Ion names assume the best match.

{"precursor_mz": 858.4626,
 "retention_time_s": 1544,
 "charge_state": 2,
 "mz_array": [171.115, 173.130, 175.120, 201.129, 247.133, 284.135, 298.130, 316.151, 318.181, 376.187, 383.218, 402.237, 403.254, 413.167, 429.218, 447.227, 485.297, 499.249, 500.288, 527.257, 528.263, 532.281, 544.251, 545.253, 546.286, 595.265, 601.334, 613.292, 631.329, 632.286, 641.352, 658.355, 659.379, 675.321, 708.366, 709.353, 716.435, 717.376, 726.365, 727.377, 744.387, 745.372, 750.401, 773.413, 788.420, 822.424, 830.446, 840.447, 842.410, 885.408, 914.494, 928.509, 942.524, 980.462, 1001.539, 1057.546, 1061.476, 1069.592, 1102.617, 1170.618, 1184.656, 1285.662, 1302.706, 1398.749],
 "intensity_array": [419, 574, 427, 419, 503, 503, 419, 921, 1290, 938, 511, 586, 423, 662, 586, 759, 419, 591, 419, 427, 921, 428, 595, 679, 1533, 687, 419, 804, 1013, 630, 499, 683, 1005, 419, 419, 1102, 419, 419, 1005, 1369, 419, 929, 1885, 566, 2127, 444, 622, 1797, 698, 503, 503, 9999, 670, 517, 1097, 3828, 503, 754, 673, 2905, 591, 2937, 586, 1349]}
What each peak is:
  171.115 b2
  175.120 y1
  318.181 b3
  376.187 int. FLD
  532.281 y4
  546.286 b5
  631.329 y5
  659.379 b6
  773.413 y13^2+
  788.420 b7
  928.509 y8
  1057.546 y9
  1170.618 y10
  1184.656 b11
  1285.662 y11
  1398.749 y12
ID: AVFLDLEPTVVDEIR (prob. 0.99)
Formula: C78H126N18O25 | Calculated monoisotopic mass: 1714.9142 Da | Precursor error: -2.0 ppm | Intensity explained: 49% | Backbone bonds with an ion: 9 of 14 | Neutral mass: 1714.911 Da

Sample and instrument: Digested with trypsin. The experiment used TripleTOF 5600 as its mass spectrometer.